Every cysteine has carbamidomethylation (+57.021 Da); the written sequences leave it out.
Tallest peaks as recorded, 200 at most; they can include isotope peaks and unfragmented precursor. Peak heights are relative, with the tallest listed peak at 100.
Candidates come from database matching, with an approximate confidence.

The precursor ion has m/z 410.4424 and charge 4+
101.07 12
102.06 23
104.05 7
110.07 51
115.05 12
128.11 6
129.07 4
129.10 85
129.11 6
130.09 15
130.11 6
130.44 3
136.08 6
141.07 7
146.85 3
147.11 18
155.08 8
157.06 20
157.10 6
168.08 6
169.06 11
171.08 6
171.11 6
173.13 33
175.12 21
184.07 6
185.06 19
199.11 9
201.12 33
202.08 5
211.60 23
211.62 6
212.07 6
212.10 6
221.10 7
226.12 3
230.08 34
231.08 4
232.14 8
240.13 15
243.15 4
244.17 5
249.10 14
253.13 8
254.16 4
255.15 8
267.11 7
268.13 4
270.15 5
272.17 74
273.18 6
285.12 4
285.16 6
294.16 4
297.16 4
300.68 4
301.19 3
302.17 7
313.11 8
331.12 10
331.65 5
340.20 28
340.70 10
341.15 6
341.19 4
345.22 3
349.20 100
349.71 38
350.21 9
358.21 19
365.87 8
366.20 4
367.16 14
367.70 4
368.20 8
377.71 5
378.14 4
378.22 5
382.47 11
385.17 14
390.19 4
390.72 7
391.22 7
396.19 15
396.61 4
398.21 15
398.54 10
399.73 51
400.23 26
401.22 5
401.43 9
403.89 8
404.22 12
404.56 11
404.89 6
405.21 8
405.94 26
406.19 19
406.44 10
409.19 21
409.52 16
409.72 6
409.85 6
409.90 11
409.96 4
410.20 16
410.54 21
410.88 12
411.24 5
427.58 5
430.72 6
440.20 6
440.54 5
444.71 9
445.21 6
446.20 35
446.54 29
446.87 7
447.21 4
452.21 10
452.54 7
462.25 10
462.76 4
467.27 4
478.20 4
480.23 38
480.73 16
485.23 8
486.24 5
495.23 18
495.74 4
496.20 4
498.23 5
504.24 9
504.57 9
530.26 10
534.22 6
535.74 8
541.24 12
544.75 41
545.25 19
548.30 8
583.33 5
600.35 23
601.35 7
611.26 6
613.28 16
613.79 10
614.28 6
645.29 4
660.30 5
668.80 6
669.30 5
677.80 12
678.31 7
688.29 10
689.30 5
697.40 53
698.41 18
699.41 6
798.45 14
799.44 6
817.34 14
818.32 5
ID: QGVEHEASRDEEPR [very high]
Elemental formula: C65H103N23O27; Calculated mass: 1637.7394 Da; Mass error: +0.7 ppm; Bonds covered: 12 of 13; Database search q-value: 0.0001; Source protein: Ly6/PLAUR domain-containing protein 3 (LYPD3, O95274); Location: 282-295; Observed mass: 1637.740 Da; Order not shown by the fragments: S8-R9
Assignments:
a1	101.07
E immonium	102.06
H immonium	110.07
R immonium	129.11
b2-H2O	168.08
b2-NH3	169.06
y1	175.12
y2-NH3	255.15
b3-NH3	268.13
y2	272.17
y2 iso1	273.18
b3	285.16
b6-H2O++	331.65
b7-H2O++	367.16
b4-H2O	396.19
y3	401.22
parent-H2O++++	405.94
parent-NH3++++	406.19
parent-NH3++++ iso1	406.44
y7++	444.71
y7++ iso1	445.21
y11+++	452.21
y11+++ iso1	452.54
y8++	480.23
y8++ iso1	480.73
y12+++	485.23
y13+++	504.24
y13+++ iso1	504.57
y4	530.26
b5-NH3	534.22
y9-H2O++	535.74
y9++	544.75
y9++ iso1	545.25
b11-NH3++	611.26
y10++	613.28
y10++ iso1	613.79
y10++ iso2	614.28
y5	645.29
y11-H2O++	668.80
y11-H2O++ iso1	669.30
y11++	677.80
y11++ iso1	678.31

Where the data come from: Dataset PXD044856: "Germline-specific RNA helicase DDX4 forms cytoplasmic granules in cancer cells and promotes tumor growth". In terms of species, the sample is from Homo sapiens. Sample conditions: treatment: anti-DDX4 immunoprecipitation; extract: immunoprecipitate. The peptides come from proteins digested with trypsin. These are HCD spectra acquired on LTQ Orbitrap Elite.